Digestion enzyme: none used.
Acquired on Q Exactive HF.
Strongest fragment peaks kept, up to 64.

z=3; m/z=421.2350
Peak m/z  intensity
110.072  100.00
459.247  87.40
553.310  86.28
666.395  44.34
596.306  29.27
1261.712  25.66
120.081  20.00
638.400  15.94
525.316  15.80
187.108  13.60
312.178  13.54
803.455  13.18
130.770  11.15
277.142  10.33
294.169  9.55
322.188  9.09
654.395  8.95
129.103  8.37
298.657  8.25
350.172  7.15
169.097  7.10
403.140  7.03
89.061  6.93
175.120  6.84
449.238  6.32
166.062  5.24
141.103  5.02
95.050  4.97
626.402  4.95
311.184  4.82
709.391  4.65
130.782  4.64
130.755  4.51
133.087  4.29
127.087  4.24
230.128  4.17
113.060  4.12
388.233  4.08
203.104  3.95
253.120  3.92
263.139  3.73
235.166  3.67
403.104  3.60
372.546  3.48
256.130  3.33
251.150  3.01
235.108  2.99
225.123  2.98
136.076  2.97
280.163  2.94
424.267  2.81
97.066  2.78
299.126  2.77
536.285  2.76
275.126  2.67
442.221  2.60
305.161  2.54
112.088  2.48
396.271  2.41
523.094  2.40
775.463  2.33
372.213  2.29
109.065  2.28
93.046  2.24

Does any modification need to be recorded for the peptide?
The answer is no.

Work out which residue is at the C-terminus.
Phenylalanine (F).

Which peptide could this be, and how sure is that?
GPRLEIHHRF (firm)

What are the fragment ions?
322.19 is y2, 459.25 is y3, 230.13 is y3^2, 596.31 is y4, 298.66 is y4^2, 709.39 is y5, 311.18 is b3, 424.27 is b4, 553.31 is b5, 666.40 is b6, 803.46 is b7, 305.16 is y2-17, 442.22 is y3-17, 536.29 is b5-17, 127.09 is a2, 396.27 is a4, 525.32 is a5, 638.40 is a6, 775.46 is a7, 251.15 is internal-IH, 275.13 is internal-HH, 294.17 is internal-HR, 110.07 is Imm-H, 112.09 is Imm-R-17, 120.08 is Imm-F

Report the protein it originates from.
DNA replication licensing factor MCM2 (MCM2, P49736), residues 190 to 199.

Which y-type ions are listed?
y2, y3, y4 and y5.